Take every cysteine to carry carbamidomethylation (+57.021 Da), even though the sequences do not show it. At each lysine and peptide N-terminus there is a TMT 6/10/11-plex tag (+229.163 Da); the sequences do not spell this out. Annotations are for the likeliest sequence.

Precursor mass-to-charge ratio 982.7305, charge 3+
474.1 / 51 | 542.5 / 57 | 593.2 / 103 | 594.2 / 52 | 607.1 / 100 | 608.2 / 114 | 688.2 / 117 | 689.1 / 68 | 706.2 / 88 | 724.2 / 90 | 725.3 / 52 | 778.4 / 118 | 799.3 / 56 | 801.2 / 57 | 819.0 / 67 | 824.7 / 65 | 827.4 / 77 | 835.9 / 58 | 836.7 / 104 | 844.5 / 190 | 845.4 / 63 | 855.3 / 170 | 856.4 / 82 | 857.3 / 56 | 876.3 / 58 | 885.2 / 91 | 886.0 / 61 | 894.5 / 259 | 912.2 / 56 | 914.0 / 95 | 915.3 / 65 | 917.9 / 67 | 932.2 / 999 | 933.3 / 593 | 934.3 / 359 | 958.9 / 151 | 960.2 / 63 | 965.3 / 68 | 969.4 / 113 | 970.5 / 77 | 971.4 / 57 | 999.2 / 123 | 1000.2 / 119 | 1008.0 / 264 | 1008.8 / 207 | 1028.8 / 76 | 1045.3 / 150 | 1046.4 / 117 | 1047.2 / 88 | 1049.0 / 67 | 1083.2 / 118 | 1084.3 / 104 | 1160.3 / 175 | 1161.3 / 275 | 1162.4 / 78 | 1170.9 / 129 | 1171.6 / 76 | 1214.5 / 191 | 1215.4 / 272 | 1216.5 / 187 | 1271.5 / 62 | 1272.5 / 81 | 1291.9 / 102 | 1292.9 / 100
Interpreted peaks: 474.1 (y5-H2O), 593.2 (b3), 594.2 (b3 iso1), 607.1 (y6), 688.2 (y7-H2O), 689.1 (y7-H2O iso1), 706.2 (y7), 724.2 (b4), 725.3 (b4 iso1), 844.5 (b13++), 855.3 (b5), 856.4 (b5 iso1), 932.2 (y9), 933.3 (y9 iso1), 969.4 (b6), 970.5 (b6 iso1), 1008.0 (b16++), 1045.3 (y10), 1046.4 (y10 iso1), 1083.2 (b7), 1160.3 (y11), 1214.5 (b8), 1271.5 (b9), 1291.9 (b22++)
Possible peptides:
1. FSEMMNNMGGDEDVDLPEVDGADDD, probability 0.99
Error: -1.1 ppm; Intensity explained: 49%; Species: Homo sapiens; Observed mass: 2945.170 Da; Cleavage: one end was not made by the enzyme; Order not fixed by the main ion series: F1-E3, G10-D13, P17-E18, D20-A22

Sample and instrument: The sample analysed here came from Homo sapiens. Nuclear/cytosolic fractionation; LysC/trypsin digestion, TMT labelling and pooling, Fe-NTA phosphopeptide enrichment, high-pH reversed-phase fractionation (6 fractions); nanoLC on Accucore150 C18, Orbitrap Fusion Lumos, SPS-MS3 TMT. enzyme=trypsin. Acquisition details: instrument Orbitrap Fusion Lumos, fragmentation CID. Fragment m/z values are accurate only to about 0.5.